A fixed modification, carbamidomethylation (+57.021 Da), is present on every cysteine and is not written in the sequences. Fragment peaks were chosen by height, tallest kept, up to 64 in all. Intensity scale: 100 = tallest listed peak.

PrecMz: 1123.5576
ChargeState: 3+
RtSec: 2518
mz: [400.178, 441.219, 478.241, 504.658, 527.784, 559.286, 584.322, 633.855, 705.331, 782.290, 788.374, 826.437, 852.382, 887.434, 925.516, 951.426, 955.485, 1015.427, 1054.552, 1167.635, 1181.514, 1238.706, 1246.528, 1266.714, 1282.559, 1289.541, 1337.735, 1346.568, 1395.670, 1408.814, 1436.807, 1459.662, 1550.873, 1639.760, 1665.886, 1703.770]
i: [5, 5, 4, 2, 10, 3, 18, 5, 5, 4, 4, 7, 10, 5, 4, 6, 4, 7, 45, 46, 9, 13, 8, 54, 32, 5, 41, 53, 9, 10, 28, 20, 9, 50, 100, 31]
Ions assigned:
- y3, 441.219
- y5, 705.331
- y7, 1015.427
- y10, 1346.568
- y11, 1459.662
- y13, 1703.770
- y13^2, 852.382
- b7, 826.437
- b8, 925.516
- b9, 1054.552
- b9^2, 527.784
- b10, 1167.635
- b10^2, 584.322
- b11, 1266.714
- b11^2, 633.855
- b12, 1337.735
- b13, 1436.807
- b14, 1550.873
- b15, 1665.886
- y7-64, 951.426
- y9-64, 1181.514
- y10-64, 1282.559
- a11, 1238.706
- a13, 1408.814
Interpretation: VVLQRDDVELVAVNDPFITTEYM(ox)TYM(ox)FK (99%)
PTMs: oxidation on M23 and oxidation on M26
Calculated mass: 3367.6356 Da
Precursor mass error: +4.6 ppm
Explained intensity: 85%
Cleavages seen: 14 of 27
Neutral mass: 3367.651 Da
Order taken from the database: V1-D7, P16-F17, T19-E21, Y22-M23, T24-Y25, M26-K28

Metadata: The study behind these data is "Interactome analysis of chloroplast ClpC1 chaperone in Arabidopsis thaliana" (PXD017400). The sample was obtained from Arabidopsis thaliana. Recorded for this sample: material: rosette leaf, StrepTactin affinity eluate. The proteins had been digested by trypsin. The data come from Q Exactive.